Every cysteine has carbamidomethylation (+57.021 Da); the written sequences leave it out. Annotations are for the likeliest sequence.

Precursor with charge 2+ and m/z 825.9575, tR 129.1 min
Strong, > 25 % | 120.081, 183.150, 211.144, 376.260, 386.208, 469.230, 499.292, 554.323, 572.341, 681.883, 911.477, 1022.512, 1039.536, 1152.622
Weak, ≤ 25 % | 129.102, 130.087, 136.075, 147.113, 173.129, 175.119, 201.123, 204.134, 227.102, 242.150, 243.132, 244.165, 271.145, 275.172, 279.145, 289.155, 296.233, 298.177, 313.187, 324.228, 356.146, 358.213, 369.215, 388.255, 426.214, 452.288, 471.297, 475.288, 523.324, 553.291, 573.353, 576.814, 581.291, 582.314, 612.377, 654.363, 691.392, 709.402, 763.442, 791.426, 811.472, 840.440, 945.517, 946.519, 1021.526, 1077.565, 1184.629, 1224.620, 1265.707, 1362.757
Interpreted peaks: imm(F) at 120.081; y1-H2O at 129.102; y1-NH3 at 130.087; y1 at 147.113; int. SL-CO at 173.129; int. PL-CO at 183.150; int. SL at 201.123; y2 at 204.134; int. PL at 211.144; int. IQ at 242.150; b2-H2O at 271.145; y3 at 275.172; b2 at 289.155; int. PSL at 298.177; int. IQA at 313.187; int. PLI at 324.228; a3 at 358.213; int. PSLA at 369.215; b3 at 386.208; y4 at 388.255; int. PLIQ at 452.288; a4 at 471.297; y5 at 475.288; b4 at 499.292; int. PLIQA at 523.324; y6 at 572.341; y11++ at 576.814; b5 at 612.377; int. PLIQAM at 654.363; y13++ at 681.883; y7-H2O at 691.392; y7 at 709.402; b7 at 811.472; y8 at 840.440; y9 at 911.477; y10-H2O at 1021.526; y10-NH3 at 1022.512; y10 at 1039.536; y11 at 1152.622; y12 at 1265.707; y13 at 1362.757
Best match: (fo)-LFPLIQAMHPSLAGK
Estimated confidence: probable
Mass error: +2.5 ppm; Intensity explained: 75%; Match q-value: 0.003; Protein: Polyadenylate-binding protein 1 (Pabpc1, P29341); Protein positions: 566-580

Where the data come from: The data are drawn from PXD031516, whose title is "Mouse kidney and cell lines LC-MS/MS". This sample is of Mus musculus origin. Sample conditions: genotype: wild type. Protein cleavage by trypsin. Precursor fragmentation: HCD.